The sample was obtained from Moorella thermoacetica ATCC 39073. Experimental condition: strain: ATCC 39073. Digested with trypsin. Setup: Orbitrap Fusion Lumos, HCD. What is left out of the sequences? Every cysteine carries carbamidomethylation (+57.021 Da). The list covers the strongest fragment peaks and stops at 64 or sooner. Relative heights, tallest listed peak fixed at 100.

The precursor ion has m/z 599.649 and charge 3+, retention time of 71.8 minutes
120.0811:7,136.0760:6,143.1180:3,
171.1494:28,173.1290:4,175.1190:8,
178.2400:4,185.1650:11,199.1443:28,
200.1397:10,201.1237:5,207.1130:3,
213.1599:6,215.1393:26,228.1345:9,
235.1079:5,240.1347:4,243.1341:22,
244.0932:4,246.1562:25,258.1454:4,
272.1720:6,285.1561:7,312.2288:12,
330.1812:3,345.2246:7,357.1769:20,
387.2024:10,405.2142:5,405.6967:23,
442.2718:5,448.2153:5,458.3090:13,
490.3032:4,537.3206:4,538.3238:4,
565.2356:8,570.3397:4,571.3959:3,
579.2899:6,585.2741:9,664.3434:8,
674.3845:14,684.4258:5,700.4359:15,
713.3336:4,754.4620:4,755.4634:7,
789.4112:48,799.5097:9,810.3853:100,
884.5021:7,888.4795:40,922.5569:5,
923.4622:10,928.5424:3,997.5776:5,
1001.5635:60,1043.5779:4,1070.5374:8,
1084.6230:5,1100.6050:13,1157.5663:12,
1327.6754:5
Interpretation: LENLGLSFIPQHSDAR - 99%
Modifications: none; Formula: C79H125N23O25; Matched intensity: 42%; Residues the ladder does not order: L1-E2, G5-L6, S13-D14
Labelled peaks: imm(F) 120.0811; y1 175.1190; a2 215.1393; internal GLS-H2O 240.1347; b2 243.1341; y2 246.1562; internal GLS 258.1454; internal NLG 285.1561; b3 357.1769; internal GLSF 405.2142; y7++ 405.6967; y4 448.2153; internal PQHSD 565.2356; y10++ 579.2899; y5 585.2741; y12++ 664.3434; y6 713.3336; y7 810.3853; y8 923.4622; y9 1070.5374; y10 1157.5663; y12 1327.6754
Likely also present: VVLVDTDIGLR [z=2] - b2 199.1443; b3 312.2288; y3 345.2246; y4 458.3090; y6 674.3845; y7 789.4112; y8 888.4795; y9 1001.5635